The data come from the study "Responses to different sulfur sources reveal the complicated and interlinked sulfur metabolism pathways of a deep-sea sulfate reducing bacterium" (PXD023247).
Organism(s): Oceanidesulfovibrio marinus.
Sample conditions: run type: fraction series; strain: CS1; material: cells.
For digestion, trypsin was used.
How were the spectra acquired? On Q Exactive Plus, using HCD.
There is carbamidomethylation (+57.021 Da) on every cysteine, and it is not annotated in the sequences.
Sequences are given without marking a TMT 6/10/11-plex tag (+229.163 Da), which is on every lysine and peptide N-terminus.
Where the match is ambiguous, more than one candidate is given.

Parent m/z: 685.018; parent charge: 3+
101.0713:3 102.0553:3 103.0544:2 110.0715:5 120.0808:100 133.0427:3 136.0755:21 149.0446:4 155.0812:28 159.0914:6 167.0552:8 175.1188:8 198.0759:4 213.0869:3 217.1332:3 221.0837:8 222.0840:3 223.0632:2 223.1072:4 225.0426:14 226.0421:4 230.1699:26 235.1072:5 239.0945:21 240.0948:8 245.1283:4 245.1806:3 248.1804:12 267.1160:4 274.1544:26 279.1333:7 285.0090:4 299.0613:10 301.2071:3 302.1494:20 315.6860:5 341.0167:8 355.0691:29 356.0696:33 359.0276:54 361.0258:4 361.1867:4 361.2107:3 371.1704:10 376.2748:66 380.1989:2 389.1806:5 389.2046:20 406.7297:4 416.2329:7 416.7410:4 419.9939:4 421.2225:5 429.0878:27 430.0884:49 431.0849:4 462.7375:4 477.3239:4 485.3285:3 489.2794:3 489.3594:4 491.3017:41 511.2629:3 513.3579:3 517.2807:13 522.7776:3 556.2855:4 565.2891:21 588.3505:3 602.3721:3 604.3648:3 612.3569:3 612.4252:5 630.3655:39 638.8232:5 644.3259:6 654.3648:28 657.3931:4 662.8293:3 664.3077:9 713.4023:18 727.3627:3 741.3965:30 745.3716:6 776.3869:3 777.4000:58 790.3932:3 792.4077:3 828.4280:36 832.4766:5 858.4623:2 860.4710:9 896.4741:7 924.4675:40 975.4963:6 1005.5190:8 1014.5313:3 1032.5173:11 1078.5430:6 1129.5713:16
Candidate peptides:
  ADTLM[+15.9949]FPGFSSYDK (high)
Formula: C88[13C]8H143N17[15N]2O28S
Theoretical neutral mass: 2052.0280 Da
Intensity explained: 56%
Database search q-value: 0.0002
Precursor neutral mass: 2052.032 Da
Labelled peaks: immonium F 120.0808 | y1 376.2748 | b5 777.4000 | y2 491.3017 | b6 924.4675 | b4 630.3655 | y5 828.4280 | y4 741.3965 | internal-PG 155.0812 | y3 654.3648 | cleaved tag 230.1699 | y8++ 565.2891 | immonium Y 136.0755 | internal-FPG 302.1494 | b5-CH4SO 713.4023 | y8 1129.5713 | b3 517.2807 | y7 1032.5173 | b6-CH4SO 860.4710 | b2 416.2329 | a6 896.4741 | b8 1078.5430 | y6 975.4963 | internal-PGFS 389.1806 | y9++ 638.8232 | internal-FS 235.1072 | internal-FP 245.1283 | y8-H2O++ 556.2855 | a4 602.3721 | internal-FP-CO 217.1332 | b4-H2O 612.3569 | b1 301.2071